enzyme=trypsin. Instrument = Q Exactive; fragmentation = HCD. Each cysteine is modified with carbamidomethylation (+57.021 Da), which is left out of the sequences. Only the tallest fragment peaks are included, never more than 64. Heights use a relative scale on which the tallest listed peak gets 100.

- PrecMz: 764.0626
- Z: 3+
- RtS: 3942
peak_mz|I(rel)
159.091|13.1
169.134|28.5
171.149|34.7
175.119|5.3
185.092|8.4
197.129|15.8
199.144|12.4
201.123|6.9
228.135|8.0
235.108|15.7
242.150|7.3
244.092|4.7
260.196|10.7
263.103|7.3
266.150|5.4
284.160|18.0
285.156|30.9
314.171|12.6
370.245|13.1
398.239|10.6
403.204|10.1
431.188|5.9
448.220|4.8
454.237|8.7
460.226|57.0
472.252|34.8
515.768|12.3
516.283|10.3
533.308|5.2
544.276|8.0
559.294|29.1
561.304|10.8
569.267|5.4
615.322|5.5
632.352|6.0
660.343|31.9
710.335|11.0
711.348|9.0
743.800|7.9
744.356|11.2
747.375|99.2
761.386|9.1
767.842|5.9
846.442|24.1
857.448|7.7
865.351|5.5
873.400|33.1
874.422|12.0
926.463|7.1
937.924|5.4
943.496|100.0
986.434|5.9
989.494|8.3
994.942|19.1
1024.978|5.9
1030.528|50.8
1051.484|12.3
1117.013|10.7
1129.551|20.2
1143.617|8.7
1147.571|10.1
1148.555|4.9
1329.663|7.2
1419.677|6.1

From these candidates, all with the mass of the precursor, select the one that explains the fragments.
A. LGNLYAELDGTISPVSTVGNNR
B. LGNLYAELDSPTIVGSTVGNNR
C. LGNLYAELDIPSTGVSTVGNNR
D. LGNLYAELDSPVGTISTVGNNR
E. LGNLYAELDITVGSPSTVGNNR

Chosen: A (LGNLYAELDGTISPVSTVGNNR). b and y ions with a match: 18 for A, 12 for B, 13 for C, 13 for D and 13 for E.

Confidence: confident
Peak assignments: internal PV-CO 169.134 | y_1 175.119 | internal SP 185.092 | internal PV 197.129 | internal IS 201.123 | internal NL 228.135 | internal YA 235.108 | internal SPV-H2O 266.150 | internal SPV 284.160 | b_3 285.156 | internal AEL 314.171 | a_4 370.245 | b_4 398.239 | y_3 403.204 | internal GNLY 448.220 | y_4 460.226 | y_9++ 472.252 | y_10++ 515.768 | a_5 533.308 | b_5-NH3 544.276 | y_5 559.294 | b_5 561.304 | y_6 660.343 | b_7-NH3 744.356 | y_7 747.375 | b_7 761.386 | y_8 846.442 | b_8-NH3 857.448 | y_9-NH3 926.463 | y_9 943.496 | b_9 989.494 | y_10 1030.528 | b_11-H2O 1129.551 | y_11 1143.617 | b_11 1147.571 | b_13-H2O 1329.663